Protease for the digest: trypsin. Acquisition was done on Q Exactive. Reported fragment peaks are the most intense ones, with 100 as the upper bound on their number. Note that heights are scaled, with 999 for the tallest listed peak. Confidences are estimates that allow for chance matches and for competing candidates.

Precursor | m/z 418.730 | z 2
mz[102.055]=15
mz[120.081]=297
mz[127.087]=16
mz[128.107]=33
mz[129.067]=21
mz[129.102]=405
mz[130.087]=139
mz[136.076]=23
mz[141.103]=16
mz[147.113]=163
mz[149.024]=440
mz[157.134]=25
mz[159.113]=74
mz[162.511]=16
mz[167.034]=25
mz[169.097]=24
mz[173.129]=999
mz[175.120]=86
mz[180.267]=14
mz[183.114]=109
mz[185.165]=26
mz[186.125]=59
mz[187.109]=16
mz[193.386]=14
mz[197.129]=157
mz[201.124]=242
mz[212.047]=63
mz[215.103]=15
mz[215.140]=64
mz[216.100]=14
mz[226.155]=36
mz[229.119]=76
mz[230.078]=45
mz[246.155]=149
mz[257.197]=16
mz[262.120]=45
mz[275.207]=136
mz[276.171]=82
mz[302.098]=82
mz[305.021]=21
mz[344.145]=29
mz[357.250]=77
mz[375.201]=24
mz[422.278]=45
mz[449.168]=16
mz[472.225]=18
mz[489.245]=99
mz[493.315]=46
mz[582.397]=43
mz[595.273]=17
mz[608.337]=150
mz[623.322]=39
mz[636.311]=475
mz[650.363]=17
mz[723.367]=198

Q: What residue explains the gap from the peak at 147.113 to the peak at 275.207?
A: The spacing of 128.094 matches lysine (K), whose residue mass is 128.095.

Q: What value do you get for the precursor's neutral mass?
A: 835.445 Da, obtained as 2 × (m/z − 1.00728).

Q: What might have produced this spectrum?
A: LDDAFKK
Conf.: secure, 99%
Runners-up: none in contention

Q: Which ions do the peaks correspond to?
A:
120.081 → imm F
129.102 → y1-H2O+
130.087 → y1-NH3+
147.113 → y1+
201.124 → a2+
229.119 → b2+
257.197 → y2-H2O+
275.207 → y2+
302.098 → int DDA
344.145 → b3+
422.278 → y3+
449.168 → int DDAF
493.315 → y4+
608.337 → y5+
723.367 → y6+

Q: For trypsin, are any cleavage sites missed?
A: The peptide has 1, after K6.

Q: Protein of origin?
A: Trigger factor (tig, P80698), residues 28 to 34.